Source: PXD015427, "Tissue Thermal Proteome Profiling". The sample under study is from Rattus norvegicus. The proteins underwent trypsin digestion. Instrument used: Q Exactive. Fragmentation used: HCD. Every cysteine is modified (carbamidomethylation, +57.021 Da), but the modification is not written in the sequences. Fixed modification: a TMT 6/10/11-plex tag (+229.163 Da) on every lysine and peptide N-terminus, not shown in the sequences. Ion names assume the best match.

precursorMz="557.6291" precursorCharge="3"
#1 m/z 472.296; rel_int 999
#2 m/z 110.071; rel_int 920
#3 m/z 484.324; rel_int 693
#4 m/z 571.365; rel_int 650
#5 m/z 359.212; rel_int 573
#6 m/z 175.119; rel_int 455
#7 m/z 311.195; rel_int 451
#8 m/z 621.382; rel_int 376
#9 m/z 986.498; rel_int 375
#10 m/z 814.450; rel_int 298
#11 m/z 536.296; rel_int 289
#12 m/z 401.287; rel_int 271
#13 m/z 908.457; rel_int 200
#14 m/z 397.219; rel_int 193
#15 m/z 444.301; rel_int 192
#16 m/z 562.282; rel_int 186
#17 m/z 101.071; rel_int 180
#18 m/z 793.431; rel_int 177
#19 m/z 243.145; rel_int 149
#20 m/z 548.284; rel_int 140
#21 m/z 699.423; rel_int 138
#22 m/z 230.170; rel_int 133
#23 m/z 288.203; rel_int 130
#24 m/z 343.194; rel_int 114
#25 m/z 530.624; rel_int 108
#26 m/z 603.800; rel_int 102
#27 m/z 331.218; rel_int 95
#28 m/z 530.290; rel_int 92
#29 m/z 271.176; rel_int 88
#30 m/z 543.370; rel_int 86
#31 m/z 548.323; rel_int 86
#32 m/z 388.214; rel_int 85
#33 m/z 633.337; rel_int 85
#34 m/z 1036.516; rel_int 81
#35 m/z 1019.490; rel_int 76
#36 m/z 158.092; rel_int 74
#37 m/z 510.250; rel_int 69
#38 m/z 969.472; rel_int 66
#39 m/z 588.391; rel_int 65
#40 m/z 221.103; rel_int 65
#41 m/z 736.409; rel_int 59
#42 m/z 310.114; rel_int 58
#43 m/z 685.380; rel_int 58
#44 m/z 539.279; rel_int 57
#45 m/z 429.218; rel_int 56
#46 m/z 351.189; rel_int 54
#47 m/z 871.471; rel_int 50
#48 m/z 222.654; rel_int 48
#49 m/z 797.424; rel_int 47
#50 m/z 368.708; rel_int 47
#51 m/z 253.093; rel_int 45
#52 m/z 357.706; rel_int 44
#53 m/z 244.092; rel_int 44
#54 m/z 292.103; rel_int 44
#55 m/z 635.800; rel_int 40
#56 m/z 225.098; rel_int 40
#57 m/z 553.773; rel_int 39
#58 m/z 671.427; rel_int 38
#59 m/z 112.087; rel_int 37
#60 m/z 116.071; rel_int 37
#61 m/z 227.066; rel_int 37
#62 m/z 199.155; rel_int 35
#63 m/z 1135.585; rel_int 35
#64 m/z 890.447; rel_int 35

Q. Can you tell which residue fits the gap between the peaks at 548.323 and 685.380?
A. The distance between the peaks is 137.057, which fits the residue mass of histidine (H), 137.059.

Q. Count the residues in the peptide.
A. Residue count: 12.

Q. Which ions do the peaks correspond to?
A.
| m/z | ion |
|---|---|
| 175.119 | y1 |
| 288.203 | y2 |
| 401.287 | y3 |
| 548.323 | y4 |
| 685.380 | y5 |
| 343.194 | y5^2 |
| 429.218 | y7^2 |
| 359.212 | b1 |
| 472.296 | b2 |
| 571.365 | b3 |
| 699.423 | b4 |
| 814.450 | b5 |
| 871.471 | b6 |
| 986.498 | b7 |
| 562.282 | b8^2 |
| 635.800 | b9^2 |
| 158.092 | y1-NH3 |
| 271.176 | y2-NH3 |
| 484.324 | y4-CH4SO |
| 621.382 | y5-CH4SO |
| 311.195 | y5-CH4SO^2 |
| 736.409 | y6-CH4SO |
| 793.431 | y7-CH4SO |
| 397.219 | y7-CH4SO^2 |
| 908.457 | y8-CH4SO |
| 1036.516 | y9-CH4SO |
| 1135.585 | y10-CH4SO |
| 797.424 | b5-NH3 |
| 969.472 | b7-NH3 |
| 553.773 | b8-NH3^2 |
| 331.218 | a1 |
| 444.301 | a2 |
| 543.370 | a3 |
| 671.427 | a4 |
| 536.296 | precursor-CH4SO^3 |
| 225.098 | internal DH-CO |
| 244.092 | internal QD |
| 253.093 | internal DH |
| 310.114 | internal GDH |
| 101.071 | imm(Q) |
| 110.071 | imm(H) |
| 112.087 | imm(R-NH3) |
| 230.170 | tag ion |

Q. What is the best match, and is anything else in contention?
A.
* EIVQDGDHM(+15.99)IIR [confident, 99%]